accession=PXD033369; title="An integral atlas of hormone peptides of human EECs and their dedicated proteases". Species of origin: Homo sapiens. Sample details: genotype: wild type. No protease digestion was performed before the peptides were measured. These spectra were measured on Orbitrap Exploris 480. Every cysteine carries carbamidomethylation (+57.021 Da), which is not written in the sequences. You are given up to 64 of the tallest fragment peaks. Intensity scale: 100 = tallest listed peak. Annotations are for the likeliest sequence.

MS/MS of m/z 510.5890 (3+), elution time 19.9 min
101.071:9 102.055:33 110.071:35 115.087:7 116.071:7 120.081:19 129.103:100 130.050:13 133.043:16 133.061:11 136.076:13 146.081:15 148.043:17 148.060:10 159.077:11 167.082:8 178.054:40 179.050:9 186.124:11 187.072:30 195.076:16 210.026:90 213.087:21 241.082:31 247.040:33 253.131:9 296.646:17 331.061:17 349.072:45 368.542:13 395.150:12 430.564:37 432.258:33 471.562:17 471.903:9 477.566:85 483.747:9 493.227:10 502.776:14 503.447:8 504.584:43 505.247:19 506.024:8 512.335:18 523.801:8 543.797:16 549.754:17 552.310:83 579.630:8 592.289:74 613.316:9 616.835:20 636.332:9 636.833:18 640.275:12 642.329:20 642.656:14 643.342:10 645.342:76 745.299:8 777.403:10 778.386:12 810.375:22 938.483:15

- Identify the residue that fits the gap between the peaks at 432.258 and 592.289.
  Subtraction gives 160.031, which matches the residue mass of cysteine (C) with carbamidomethylation (160.031).

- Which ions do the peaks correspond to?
  101.071 is imm Q; 102.055 is imm E; 133.043 is imm C(cam); 213.087 is a2; 241.082 is b2; 296.646 is y5^2; 430.564 is y12^3; 432.258 is y4; 504.584 is prec-18^3; 523.801 is y9^2; 543.797 is y10-17^2; 549.754 is b10^2; 552.310 is y10^2; 592.289 is y5; 616.835 is y11^2; 636.332 is y12-18^2; 636.833 is y12-17^2; 640.275 is b6; 645.342 is y12^2; 777.403 is y7; 810.375 is b8

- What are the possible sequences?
    [Gln->pyro-Glu]-QEGEGRLGKCSARV (confidence 99%)